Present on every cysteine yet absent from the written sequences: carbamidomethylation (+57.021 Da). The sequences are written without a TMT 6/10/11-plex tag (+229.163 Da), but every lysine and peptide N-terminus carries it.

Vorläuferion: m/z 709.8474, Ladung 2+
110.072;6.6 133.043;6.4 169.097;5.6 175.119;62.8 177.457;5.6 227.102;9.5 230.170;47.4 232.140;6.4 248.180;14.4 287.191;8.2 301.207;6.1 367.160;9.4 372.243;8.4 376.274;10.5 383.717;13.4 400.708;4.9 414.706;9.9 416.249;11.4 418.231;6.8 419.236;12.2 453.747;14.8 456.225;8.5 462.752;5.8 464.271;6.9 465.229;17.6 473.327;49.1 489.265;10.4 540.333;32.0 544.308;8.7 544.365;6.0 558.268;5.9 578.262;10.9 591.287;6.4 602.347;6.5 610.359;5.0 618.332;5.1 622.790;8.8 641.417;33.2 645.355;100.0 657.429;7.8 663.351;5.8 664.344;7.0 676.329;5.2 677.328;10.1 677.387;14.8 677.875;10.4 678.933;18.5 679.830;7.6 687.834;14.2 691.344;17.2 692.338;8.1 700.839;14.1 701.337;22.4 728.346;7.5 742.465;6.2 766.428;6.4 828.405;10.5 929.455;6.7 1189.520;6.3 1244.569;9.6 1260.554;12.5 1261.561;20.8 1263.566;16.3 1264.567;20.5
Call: GMCIHTWER - 99%
Theoretical neutral mass: 1417.6798 Da | Precursor error: +0.3 ppm | Intensity explained: 34% | Bonds covered: 8 of 8 | From protein: Ferrous iron transport protein B (feoB, A0ABX6NGD5) | Residues: 513-521 | Organism: Oceanidesulfovibrio marinus | Measured neutral mass: 1417.680 Da
Peak assignments: y1 = 175.119 | intact tag = 230.170 | precursor-NH3 2+ = 701.337 | b6 2+ = 465.229 | b4 = 691.344 | precursor-H2O 2+ = 700.839 | b3 = 578.262 | b5 = 828.405 | b5 2+ = 414.706 | b8 = 1244.569 | b8 2+ = 622.790 | b6-H2O 2+ = 456.225 | b1 = 287.191 | y5 = 728.346 | b2 = 418.231 | b6 = 929.455 | immonium H = 110.072 | y4 = 591.287 | immonium C(cam) = 133.043 | b7 2+ = 558.268 | a4 = 663.351
Likely also present: AAPAPEASASTAETPAPK/3 at m/z 709.06, with b2 = 372.243 | y1 = 376.274 | y2 = 473.327 | b4 = 540.333 | y3 = 544.365 | y4 = 641.417 | y5 = 742.465 | b6 = 766.428

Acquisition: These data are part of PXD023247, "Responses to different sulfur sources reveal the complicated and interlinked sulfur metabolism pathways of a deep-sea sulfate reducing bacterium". Organism: Oceanidesulfovibrio marinus. Sample conditions: run type: fraction series; strain: CS1; material: cells. Enzymatic digestion was performed using trypsin. MS/MS on Q Exactive Plus, fragmentation by HCD.